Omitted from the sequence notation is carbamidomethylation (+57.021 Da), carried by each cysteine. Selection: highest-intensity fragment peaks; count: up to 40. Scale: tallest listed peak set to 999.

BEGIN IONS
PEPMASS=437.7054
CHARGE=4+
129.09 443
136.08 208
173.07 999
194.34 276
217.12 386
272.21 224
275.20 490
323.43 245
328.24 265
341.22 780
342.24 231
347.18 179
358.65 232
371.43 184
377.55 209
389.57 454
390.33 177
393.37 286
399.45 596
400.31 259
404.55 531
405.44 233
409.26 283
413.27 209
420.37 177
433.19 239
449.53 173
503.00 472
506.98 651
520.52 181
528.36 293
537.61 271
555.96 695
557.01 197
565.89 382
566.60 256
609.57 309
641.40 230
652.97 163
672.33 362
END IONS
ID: HHASSGS[+79.9663]PEHLQKPR
Conf.: 90%
Lower-ranked matches: HHASS[+79.9663]GSPEHLQKPR, probability 10%
The fragments leave the site open.
Molecular formula: C70H111N26O25P
Calculated monoisotopic mass: 1746.7951 Da
Error: -1.5 ppm
Cleavages seen: 6 of 14
Protein: Coiled-coil domain-containing protein 85A (CCDC85A, Q96PX6)
Position in protein: 227-241
Taxon: Homo sapiens
Measured neutral mass: 1746.792 Da
Residues the ladder does not order: A3-S4, S5-S7, P8-H10, Q12-K13, P14-R15
Peak annotations for the first candidate:
b2	275.20
y8^2	503.00
b4^2	217.12
y10-98^2	565.89
y11-98^2	609.57
y4	528.36
y9-98^2 or y14^3	537.61
b3-18	328.24
b4	433.19
y5	641.40
y2	272.21
prec-98^4	413.27
y12-98^2	652.97

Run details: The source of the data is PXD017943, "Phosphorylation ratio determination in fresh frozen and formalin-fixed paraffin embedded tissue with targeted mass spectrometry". In terms of species, the sample is from Homo sapiens. Sample conditions: material: fresh frozen brain tissue; clinical group: normal brain. Instrument | Orbitrap Fusion Lumos. Fragment m/z values are accurate only to about 0.5.